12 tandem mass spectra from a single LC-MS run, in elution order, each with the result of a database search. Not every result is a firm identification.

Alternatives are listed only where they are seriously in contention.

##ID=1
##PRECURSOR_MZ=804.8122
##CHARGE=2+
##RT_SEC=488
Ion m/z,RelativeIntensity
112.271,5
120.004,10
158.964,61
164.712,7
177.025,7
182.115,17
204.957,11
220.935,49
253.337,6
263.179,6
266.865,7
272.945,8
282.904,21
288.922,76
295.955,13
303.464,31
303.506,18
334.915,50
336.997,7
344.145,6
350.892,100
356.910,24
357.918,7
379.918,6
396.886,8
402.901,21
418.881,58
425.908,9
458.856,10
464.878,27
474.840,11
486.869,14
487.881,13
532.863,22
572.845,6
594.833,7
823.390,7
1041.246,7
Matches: unknown

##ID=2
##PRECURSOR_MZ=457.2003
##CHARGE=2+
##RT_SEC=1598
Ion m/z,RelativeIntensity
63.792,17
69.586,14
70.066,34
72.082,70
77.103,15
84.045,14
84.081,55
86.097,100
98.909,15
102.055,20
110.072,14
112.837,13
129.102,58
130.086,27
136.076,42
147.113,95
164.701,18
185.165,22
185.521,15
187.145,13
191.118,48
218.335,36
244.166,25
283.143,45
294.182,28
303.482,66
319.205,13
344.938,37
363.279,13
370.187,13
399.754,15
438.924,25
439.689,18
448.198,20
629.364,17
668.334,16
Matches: unassigned

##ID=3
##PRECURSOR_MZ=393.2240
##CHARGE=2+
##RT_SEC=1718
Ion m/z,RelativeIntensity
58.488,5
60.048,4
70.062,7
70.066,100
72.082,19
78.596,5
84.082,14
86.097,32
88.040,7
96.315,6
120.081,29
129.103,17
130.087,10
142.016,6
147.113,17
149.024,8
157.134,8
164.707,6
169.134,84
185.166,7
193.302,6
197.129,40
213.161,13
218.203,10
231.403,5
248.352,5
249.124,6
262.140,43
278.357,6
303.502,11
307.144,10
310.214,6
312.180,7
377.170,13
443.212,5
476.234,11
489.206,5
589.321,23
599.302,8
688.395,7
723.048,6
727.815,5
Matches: no peptide assigned

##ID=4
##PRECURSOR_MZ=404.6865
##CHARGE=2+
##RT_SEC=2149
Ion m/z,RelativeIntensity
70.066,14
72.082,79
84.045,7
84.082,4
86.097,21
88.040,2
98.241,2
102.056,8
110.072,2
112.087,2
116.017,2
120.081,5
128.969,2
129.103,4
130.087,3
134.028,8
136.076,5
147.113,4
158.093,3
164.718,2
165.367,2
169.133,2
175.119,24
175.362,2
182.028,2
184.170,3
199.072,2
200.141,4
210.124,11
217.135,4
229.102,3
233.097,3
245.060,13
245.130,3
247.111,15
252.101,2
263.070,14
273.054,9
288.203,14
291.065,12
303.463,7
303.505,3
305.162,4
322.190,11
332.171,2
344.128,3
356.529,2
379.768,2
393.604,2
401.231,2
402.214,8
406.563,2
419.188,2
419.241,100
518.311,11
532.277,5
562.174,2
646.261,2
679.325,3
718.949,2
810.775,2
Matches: unidentified

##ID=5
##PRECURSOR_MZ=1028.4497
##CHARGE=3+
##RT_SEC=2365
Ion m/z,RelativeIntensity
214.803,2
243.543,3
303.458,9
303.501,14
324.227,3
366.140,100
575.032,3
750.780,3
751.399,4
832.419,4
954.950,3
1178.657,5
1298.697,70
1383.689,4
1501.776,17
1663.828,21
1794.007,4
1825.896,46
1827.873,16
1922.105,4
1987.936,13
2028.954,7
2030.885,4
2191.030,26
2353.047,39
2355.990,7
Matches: unidentified

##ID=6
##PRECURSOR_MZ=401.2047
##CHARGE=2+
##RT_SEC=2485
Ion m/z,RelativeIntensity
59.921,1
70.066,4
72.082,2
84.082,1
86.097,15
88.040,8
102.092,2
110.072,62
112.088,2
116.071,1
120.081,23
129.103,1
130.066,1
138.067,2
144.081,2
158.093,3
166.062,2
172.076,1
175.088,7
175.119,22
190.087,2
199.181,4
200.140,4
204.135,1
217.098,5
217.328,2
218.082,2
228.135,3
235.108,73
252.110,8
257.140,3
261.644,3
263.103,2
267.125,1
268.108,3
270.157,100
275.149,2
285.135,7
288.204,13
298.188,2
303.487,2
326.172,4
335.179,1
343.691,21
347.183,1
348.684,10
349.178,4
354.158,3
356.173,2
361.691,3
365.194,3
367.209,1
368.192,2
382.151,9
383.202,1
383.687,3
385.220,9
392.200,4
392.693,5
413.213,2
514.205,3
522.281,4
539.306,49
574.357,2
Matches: no confident match

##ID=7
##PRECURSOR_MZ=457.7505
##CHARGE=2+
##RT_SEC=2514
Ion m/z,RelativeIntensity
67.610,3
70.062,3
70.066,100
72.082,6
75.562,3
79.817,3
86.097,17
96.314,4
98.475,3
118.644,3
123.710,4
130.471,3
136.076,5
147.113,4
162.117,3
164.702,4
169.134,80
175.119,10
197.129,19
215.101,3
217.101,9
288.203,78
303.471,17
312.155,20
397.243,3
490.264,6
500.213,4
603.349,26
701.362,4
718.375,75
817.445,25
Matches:
#1 PVDLSDLR (fairly confident, 90%)
Precursor mass error: -0.5 ppm
Fragment annotation: imm. P 70.066, a(2) 169.134, y(2) 288.203, y(6) 718.375, y(5) 603.349, y(7) 817.445, b(3) 312.155, b(2) 197.129, imm. L/I 86.097, y(1) 175.119, imm. V 72.082, y(4) 490.264

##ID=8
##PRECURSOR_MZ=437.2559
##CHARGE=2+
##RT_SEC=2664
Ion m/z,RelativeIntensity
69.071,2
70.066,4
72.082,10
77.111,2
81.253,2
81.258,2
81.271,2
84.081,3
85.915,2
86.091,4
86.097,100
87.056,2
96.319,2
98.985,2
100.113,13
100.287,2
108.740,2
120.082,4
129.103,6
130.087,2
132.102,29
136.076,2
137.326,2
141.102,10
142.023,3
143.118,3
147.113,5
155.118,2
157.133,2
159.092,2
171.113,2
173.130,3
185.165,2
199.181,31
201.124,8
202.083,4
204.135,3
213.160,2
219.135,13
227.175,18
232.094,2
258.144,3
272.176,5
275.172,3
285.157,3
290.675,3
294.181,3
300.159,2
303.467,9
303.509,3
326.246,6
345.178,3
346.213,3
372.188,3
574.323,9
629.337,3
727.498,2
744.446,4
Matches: unknown

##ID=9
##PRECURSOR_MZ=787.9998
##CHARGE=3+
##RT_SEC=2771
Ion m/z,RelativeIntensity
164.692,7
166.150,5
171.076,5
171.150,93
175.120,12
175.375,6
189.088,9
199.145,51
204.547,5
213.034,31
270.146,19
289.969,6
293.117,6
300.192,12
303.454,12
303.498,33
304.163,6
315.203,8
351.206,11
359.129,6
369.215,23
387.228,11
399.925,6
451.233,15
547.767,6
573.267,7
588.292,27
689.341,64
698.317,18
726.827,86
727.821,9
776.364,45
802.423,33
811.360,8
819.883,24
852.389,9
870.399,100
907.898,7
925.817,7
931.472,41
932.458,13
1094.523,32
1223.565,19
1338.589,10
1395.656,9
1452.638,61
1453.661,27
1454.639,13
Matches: unknown

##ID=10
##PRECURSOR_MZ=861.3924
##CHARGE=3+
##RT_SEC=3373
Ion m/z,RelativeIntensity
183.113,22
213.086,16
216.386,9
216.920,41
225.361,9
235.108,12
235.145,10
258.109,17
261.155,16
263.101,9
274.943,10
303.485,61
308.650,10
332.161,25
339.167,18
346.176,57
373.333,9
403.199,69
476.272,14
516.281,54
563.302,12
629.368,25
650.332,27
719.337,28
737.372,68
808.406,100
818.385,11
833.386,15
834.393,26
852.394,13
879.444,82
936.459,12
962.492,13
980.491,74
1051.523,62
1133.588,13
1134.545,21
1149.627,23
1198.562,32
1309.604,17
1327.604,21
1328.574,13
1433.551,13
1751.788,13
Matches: unknown

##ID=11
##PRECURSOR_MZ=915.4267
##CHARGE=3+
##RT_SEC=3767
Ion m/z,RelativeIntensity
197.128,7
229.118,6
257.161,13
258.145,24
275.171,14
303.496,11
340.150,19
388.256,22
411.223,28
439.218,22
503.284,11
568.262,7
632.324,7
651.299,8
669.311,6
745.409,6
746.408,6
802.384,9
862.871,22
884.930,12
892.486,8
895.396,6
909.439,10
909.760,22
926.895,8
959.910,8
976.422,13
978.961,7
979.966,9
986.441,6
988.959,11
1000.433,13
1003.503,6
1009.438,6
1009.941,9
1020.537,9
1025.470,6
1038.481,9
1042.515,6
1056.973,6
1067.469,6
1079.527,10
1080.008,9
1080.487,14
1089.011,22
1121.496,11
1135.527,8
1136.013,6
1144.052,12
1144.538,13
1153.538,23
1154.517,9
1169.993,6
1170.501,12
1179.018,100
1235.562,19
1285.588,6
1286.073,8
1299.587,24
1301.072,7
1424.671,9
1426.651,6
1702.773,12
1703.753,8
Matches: unassigned

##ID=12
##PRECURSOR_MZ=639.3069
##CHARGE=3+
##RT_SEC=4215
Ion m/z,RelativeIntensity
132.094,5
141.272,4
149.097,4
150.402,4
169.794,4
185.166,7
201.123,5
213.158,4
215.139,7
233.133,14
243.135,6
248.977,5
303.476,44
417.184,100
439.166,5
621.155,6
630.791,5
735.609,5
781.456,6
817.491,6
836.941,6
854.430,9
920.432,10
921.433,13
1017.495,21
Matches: no peptide assigned

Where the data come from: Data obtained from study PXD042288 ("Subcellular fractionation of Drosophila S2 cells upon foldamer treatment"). Material from Drosophila melanogaster was analysed. The study examines how synthetic foldamers that mimic double-stranded DNA affect the chromatin-bound proteome, with a focus on interference with the origin recognition complex. Drosophila cells were grown with 10 µM foldamer or without foldamer for 48 h, then separated into subcellular fractions for proteomic comparison. Recorded for this sample: material: cultured cells; medium: Schneider's Drosophila medium; time: 48 h. Cleaved with trypsin. Mass spectrometer Q Exactive HF, fragmentation HCD.